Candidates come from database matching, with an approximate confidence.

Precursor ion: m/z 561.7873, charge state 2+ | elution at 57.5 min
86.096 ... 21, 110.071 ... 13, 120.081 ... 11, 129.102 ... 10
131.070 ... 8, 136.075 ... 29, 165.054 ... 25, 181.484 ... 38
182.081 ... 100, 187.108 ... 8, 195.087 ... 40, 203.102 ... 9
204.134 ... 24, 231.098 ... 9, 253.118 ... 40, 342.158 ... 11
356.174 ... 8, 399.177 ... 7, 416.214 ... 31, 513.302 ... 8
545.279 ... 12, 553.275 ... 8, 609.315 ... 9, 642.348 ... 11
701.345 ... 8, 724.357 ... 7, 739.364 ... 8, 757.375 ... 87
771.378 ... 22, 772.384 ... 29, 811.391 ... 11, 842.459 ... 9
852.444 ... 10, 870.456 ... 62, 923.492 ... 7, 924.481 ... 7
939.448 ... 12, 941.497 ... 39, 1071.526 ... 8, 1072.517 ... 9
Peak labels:
y1	182.081
b7	757.375
b8	870.456
y2	253.118
b9	941.497
imm Y	136.075
imm L/I	86.096
b6	642.348
b8-H2O	852.444
a8	842.459
b7-H2O	739.364
p-NH3++	553.275
b5	513.302
b9-H2O	923.492
Candidates, best first:
* KLEAAEDIAY	99%
Formula: C50H79N11O18
Share of listed intensity explained: 53%
Order taken from the database: K1-A5

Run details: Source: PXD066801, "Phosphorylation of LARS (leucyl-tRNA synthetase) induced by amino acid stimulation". The origin of the sample is Homo sapiens. Conditions of this sample: strain: HEK293T; material: cells; genotype: overexpression of FLAG-tagged LARS; extract: anti-FLAG affinity purification, in-gel digest of LARS band. The proteins had been digested by trypsin. The spectra were recorded on Orbitrap Eclipse.